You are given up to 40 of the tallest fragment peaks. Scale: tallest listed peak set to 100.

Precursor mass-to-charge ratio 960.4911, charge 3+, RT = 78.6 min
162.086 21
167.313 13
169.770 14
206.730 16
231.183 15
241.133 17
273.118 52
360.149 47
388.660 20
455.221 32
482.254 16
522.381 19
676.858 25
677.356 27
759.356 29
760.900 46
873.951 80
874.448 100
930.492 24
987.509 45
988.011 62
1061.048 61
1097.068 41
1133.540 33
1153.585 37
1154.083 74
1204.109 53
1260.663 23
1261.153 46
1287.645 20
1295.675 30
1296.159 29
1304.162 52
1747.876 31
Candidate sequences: not identified

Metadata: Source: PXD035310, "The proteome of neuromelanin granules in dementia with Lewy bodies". The material is from Homo sapiens. The protease used was trypsin. The instrument was Orbitrap Fusion Lumos, and the fragmentation method was HCD.